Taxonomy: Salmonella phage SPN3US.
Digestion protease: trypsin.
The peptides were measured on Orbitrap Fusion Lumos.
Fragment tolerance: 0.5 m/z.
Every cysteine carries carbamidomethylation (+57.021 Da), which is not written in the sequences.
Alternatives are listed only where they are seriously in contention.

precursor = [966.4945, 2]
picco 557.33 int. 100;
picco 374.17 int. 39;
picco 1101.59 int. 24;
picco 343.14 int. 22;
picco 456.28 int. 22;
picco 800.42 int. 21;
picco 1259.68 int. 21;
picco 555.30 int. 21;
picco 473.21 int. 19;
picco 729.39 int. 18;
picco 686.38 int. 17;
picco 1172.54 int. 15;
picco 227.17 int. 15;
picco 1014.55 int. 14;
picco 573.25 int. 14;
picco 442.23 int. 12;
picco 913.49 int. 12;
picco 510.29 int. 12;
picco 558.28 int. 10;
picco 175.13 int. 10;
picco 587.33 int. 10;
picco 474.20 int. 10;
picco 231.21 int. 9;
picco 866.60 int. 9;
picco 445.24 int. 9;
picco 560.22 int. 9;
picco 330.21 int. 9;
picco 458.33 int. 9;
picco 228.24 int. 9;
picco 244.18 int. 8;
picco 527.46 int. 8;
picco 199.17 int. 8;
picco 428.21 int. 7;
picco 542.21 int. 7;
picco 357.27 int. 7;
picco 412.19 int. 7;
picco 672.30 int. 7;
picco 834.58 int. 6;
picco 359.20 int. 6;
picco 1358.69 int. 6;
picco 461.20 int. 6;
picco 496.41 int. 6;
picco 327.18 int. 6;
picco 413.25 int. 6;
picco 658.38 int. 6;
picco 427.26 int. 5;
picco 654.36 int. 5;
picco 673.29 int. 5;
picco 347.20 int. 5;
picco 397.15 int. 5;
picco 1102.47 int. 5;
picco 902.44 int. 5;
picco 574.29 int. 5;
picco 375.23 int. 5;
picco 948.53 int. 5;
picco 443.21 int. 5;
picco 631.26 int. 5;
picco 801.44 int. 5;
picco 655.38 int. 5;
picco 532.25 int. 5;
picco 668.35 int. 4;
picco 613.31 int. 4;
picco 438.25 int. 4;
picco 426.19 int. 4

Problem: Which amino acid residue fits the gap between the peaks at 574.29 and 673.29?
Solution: A difference of 99.00 is observed; it matches valine (V), residue mass 99.07.

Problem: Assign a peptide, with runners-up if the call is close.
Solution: LSPEM[+15.9949]VSASTLAGDPITAR [confident]

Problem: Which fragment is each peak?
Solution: y5 at 557.33; y11 at 1101.59; y8 at 800.42; y13 at 1259.68; y7 at 729.39; y12 at 1172.54; y10 at 1014.55; y4-H2O at 442.23; y9 at 913.49; y5 13C at 558.28; y1 at 175.13; y17(2+) at 866.60; y3-NH3 at 330.21; y6 at 672.30; y14 at 1358.69; b4 at 427.26; y6-H2O at 654.36; b6 at 673.29; y3 at 347.20; y11 13C at 1102.47; b5 at 574.29; y8 13C at 801.44

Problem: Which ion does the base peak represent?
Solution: That peak, m/z 557.33, is y5: the last 5 residues (PITAR), charge 1+.

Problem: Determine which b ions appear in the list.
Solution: b4, b5 and b6.

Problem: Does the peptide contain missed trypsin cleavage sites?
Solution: No site was missed.